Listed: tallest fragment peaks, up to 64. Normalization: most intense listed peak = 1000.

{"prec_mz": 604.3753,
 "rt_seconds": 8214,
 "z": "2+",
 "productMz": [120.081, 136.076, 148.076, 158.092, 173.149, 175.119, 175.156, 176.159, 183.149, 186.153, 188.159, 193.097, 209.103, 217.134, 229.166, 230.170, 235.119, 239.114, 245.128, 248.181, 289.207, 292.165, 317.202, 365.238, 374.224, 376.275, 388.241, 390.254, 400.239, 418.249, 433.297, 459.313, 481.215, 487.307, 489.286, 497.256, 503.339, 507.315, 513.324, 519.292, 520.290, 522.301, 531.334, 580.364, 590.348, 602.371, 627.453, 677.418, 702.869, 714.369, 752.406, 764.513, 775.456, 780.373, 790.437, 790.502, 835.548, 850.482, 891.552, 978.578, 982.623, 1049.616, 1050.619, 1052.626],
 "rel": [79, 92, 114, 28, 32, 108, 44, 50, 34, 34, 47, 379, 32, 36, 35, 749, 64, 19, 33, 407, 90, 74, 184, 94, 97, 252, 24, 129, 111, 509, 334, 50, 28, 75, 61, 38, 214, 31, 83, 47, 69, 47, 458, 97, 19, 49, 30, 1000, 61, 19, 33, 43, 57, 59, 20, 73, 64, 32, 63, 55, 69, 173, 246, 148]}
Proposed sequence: (tmt)-STLPFGK(tmt)
Match probability: 0.99
Chemical formula: C51[13C]8H96N10[15N]2O14 | Monoisotopic mass: 1206.7378 Da | Precursor mass error: -1.5 ppm | Share of listed intensity explained: 57% | Bond coverage: 6 of 6 | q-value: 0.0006 | From protein: Hematopoietic prostaglandin D synthase (HPGDS, O60760) | Protein positions: 44-50 | Measured neutral mass: 1206.736 Da | Residues the ladder does not order: none
Ions assigned: 120.081 is F immonium | 217.134 is PF-CO internal | 230.170 is cleaved tag | 245.128 is PF internal | 289.207 is a1 | 317.202 is b1 | 376.275 is y1 | 390.254 is a2 | 400.239 is b2-H2O | 418.249 is b2 | 433.297 is y2 | 503.339 is a3 | 513.324 is b3-H2O | 531.334 is b3 | 580.364 is y3 | 677.418 is y4 | 775.456 is b5 | 790.502 is y5 | 891.552 is y6

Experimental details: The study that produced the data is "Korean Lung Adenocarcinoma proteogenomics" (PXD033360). The material is from Homo sapiens. The sample: material: lung tissue; clinical group: never-smoker lung adenocarcinoma without EGFR or ALK alteration; extract: tryptic peptides, high-pH reversed-phase fraction, global proteome; fraction: 22. Digestion enzyme: trypsin. Note that the data were acquired on Q Exactive with HCD fragmentation.